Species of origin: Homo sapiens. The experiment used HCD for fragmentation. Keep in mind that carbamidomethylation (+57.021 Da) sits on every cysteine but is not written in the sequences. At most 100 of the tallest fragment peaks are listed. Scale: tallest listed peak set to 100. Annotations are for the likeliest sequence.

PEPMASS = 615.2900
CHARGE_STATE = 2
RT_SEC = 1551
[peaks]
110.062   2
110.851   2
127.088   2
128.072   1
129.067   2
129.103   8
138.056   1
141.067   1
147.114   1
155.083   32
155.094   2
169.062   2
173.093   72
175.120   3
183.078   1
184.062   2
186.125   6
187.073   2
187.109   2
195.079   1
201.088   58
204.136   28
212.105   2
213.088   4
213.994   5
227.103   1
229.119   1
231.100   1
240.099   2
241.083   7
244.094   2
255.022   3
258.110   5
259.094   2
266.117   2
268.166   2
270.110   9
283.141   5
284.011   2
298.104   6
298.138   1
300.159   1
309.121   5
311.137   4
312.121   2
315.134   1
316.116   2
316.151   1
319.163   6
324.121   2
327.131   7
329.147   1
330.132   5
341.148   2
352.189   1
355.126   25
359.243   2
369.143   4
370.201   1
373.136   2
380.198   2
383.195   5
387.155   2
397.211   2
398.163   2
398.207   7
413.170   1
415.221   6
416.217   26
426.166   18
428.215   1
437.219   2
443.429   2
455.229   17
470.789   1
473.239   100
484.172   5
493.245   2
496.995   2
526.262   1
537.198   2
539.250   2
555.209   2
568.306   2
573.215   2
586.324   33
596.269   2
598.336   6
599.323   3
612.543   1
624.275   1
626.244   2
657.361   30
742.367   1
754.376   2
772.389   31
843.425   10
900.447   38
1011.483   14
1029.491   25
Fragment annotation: y1 (147.114), y2 (204.136), y3 (319.163), y4 (416.217), y5 (473.239), y6 (586.324), y7 (657.361), y8 (772.389), y9 (843.425), y10 (900.447), y11 (1029.491), b2 (201.088), b3 (330.132), b4 (387.155), b6 (573.215), y1-H2O (129.103), y2-H2O (186.125), y2-NH3 (187.109), y4-H2O (398.207), y5-H2O (455.229), y8-H2O (754.376), y11-H2O (1011.483), b2-H2O (183.078), b3-H2O (312.121), b4-H2O (369.143), b6-H2O (555.209), b7-H2O (626.244), a2 (173.093), int GP-CO (127.088), int GA (129.067), int GP (155.083), int EG-H2O (169.062), int EG (187.073), int PD (213.088), int EE-CO (231.100), int EGA-H2O (240.099), int EE-H2O (241.083), int GAD (244.094), int EGA (258.110), int EE (259.094), int LGP (268.166), int GPD (270.110), int EEG-H2O (298.104), int DAL (300.159), int GADA (315.134), int EEG (316.116), int GPDG (327.131), int EGAD (373.136), int LGPD (383.195)
Top candidate: AEEGADALGPDGK - 0.99
Chemical formula: C50H80N14O22
Error: +6.7 ppm
Bonds covered: 11 of 12
Species: Homo sapiens